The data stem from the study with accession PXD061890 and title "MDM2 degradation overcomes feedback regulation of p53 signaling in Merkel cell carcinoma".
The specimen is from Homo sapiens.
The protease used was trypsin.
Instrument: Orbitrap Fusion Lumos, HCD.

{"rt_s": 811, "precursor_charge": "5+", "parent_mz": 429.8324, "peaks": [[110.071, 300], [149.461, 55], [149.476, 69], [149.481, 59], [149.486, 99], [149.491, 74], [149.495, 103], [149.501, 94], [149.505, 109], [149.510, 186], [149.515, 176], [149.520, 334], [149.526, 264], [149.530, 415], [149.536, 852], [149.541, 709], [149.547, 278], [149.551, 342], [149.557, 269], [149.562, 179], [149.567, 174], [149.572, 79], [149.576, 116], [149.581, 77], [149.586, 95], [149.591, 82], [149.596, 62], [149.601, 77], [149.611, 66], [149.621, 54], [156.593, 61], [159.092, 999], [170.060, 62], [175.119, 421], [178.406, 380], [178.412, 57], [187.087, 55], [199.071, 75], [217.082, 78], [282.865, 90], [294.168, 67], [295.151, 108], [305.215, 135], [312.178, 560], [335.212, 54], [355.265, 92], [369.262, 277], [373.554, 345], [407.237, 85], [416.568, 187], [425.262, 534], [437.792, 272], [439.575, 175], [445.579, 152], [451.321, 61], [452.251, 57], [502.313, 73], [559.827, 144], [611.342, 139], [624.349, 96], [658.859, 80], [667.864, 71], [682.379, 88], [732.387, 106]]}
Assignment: (+304.21)-K(+304.21)HEDESEAWLHR
Confidence: very strong, 99%
Could also be: nothing close
Modifications: a TMTpro tag on the N-terminus and a TMTpro tag on K1
Theoretical neutral mass: 2144.1260 Da
Precursor mass error: -0.2 ppm
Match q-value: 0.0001
From protein: A-type potassium channel modulatory protein DPP6 (DPP6, P42658)
Location: 421-432
Observed mass: 2144.126 Da
Annotation: immonium H at 110.071, y(2)++ at 156.593, immonium W at 159.092, y(1) at 175.119, ES-H2O internal at 199.071, ES internal at 217.082, y(2)-H2O at 294.168, y(2)-NH3 at 295.151, intact tag at 305.215, y(2) at 312.178, b(3)+++ at 335.212, b(1)++ at 369.262, b(4)+++ at 373.554, b(5)+++ at 416.568, y(3) at 425.262, b(2)++ at 437.792, b(6)+++ at 445.579, b(3)++ at 502.313, b(4)++ at 559.827, y(4) at 611.342, b(5)++ at 624.349, b(6)-H2O++ at 658.859, b(6)++ at 667.864, y(5) at 682.379, b(7)++ at 732.387